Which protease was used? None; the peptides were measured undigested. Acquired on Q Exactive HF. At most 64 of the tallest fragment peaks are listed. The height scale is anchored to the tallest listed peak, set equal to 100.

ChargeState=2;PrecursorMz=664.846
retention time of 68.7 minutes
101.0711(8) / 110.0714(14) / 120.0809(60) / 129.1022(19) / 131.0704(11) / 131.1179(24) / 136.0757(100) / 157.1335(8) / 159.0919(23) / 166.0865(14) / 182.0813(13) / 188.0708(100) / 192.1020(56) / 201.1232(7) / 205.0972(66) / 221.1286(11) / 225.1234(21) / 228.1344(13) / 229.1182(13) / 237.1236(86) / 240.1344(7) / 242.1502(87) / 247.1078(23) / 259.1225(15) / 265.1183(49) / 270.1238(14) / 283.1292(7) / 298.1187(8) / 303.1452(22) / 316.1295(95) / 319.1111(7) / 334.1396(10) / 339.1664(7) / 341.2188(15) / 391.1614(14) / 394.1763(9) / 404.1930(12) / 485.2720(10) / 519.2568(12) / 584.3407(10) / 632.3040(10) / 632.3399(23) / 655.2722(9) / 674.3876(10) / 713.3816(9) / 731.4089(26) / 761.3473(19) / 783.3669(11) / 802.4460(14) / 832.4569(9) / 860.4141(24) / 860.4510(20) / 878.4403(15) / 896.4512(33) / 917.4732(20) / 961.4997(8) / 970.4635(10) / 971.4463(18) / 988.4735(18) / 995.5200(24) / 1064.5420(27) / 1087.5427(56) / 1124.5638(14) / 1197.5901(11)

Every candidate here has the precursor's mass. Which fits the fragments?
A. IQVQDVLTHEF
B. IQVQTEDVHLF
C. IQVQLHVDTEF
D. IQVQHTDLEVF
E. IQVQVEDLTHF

Selected: E, IQVQVEDLTHF. Matched b and y ions: 6 for A, 6 for B, 6 for C, 7 for D and 10 for E.

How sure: almost certain
Peak annotations: {"101.0711": "imm. Q", "110.0714": "imm. H", "120.0809": "imm. F", "166.0865": "y_1", "225.1234": "b_2-NH3", "242.1502": "b_2", "303.1452": "y_2", "341.2188": "b_3", "404.1930": "y_3", "632.3040": "y_5", "761.3473": "y_6", "860.4141": "y_7", "970.4635": "y_8-H2O", "971.4463": "y_8-NH3", "988.4735": "y_8", "1087.5427": "y_9", "1197.5901": "y_10-H2O"}
Apparently also in the isolation window: YTFDQKIVEW/2 at m/z 664.83, with y_1 205.0972, b_2 265.1183, y_2 334.1396, b_5 655.2722, y_5 674.3876, b_6 783.3669, y_6 802.4460, b_7 896.4512, y_7 917.4732, b_8 995.5200, y_8 1064.5420, b_9 1124.5638